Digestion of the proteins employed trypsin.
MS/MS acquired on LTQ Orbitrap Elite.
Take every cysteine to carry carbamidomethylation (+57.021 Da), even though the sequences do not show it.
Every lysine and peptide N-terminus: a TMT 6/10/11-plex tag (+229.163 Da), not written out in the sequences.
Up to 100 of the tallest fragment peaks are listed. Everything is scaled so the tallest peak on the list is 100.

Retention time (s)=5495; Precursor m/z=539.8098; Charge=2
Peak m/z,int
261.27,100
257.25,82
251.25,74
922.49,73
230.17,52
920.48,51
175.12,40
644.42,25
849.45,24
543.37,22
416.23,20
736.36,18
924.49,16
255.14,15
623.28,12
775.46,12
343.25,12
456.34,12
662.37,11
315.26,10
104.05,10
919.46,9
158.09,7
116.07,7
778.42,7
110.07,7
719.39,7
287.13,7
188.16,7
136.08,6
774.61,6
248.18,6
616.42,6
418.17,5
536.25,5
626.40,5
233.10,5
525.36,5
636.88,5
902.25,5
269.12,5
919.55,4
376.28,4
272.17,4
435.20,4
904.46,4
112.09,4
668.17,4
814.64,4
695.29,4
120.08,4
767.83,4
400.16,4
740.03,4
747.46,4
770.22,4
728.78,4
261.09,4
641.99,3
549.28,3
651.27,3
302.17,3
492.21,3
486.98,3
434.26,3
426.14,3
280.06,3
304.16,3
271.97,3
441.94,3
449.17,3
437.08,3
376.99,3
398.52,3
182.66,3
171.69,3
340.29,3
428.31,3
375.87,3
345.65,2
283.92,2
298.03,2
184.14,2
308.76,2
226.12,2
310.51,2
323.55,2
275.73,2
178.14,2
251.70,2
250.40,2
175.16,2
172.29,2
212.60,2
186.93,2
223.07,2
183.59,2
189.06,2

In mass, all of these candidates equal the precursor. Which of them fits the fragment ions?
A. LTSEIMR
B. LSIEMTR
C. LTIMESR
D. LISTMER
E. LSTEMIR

LISTMER, candidate D.

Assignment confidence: 99%
Explained peaks:
104.05	M immonium
112.09	R-NH3 immonium
158.09	y1-NH3
175.12	y1
230.17	tag ion
287.13	y2-NH3
304.16	y2
315.26	a1
343.25	b1
418.17	y3-NH3
435.20	y3
449.17	int STME
456.34	b2
525.36	b3-H2O
536.25	y4
543.37	b3
616.42	a4
623.28	y5
626.40	b4-H2O
644.42	b4
736.36	y6
747.46	a5
775.46	b5